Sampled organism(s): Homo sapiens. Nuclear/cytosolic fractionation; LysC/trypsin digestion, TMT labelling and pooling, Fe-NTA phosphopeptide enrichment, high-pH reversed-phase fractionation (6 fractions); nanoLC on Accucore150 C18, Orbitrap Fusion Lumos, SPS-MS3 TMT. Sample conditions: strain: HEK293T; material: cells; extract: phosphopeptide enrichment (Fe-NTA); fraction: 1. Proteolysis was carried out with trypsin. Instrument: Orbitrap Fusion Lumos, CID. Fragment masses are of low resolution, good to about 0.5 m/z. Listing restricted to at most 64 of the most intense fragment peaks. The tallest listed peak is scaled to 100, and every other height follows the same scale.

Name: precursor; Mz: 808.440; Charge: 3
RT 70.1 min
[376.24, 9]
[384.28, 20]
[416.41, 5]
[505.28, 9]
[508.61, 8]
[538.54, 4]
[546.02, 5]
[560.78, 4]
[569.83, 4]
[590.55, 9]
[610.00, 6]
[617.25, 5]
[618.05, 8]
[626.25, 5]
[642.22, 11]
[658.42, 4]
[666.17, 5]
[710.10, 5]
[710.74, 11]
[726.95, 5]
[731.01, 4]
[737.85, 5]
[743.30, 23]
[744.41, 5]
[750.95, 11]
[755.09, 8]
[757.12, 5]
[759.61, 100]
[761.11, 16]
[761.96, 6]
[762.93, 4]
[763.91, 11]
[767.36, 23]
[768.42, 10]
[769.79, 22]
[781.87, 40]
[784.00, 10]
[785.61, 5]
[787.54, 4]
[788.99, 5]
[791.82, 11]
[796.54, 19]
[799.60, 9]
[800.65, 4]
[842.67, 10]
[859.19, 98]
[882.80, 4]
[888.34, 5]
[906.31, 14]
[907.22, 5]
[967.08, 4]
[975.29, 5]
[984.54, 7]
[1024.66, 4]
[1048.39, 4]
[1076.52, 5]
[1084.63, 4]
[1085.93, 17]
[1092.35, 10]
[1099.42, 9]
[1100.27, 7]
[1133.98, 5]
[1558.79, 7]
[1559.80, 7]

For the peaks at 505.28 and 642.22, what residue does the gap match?
A residue mass of 137.06, that of histidine (H), matches the observed gap of 136.94.

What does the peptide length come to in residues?
13 residues.

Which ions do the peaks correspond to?
376.24 -> y1 | 384.28 -> b3-H3PO4^2+ | 505.28 -> y2 | 560.78 -> b6-H3PO4^2+ | 610.00 -> b6^2+ | 617.25 -> b7-H3PO4^2+ | 642.22 -> y3 | 710.74 -> b8-H3PO4^2+ | 743.30 -> y4 | 744.41 -> y4 isotope | 759.61 -> b8^2+ | 767.36 -> b3-H3PO4 | 768.42 -> b3-H3PO4 isotope | 791.82 -> b9-H3PO4^2+ | 842.67 -> b10-H3PO4^2+ | 888.34 -> y5-H2O | 906.31 -> y5 | 907.22 -> y5 isotope | 975.29 -> b12-H3PO4^2+ | 1024.66 -> b12^2+ | 1092.35 -> y6 | 1558.79 -> y10 | 1559.80 -> y10 isotope

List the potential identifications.
  (tmt)-PK(tmt)T(ph)PQQLWYTHEK(tmt)	0.99

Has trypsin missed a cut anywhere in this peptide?
1: after K2.